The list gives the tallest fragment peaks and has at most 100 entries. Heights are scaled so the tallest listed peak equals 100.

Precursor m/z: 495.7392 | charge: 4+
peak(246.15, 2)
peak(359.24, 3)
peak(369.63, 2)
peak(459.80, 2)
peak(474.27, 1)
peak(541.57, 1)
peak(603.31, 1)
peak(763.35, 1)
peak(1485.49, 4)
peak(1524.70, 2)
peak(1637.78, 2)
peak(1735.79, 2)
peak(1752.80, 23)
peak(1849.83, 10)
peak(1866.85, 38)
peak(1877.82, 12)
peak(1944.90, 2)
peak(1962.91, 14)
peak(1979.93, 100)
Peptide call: LNDLEDALQQAKEDLAR with a calcium ion in place of two protons (+37.947 Da) (unlocalised) (highly likely, 90%)
Source protein: Keratin, type II cytoskeletal 1 (KRT1, P04264) | Precursor neutral mass: 1978.928 Da
Annotation: 246.15: y2, 359.24: y3, 474.27: y4, 603.31: y5, 1524.70: y13, 1637.78: y14, 1735.79: y15-17, 1752.80: y15, 1849.83: y16-17, 1866.85: y16, 1979.93: precursor

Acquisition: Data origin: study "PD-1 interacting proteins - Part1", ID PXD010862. Source species: Mus musculus. Sample details: material: CD4+ effector T cells; extract: Strep-Tactin affinity purification of PD-1 complexes. Proteins were subjected to digestion with trypsin. For these measurements the instrument was Orbitrap Fusion Lumos. Fragment peaks have been charge-reduced to 1+ wherever their charge could be determined.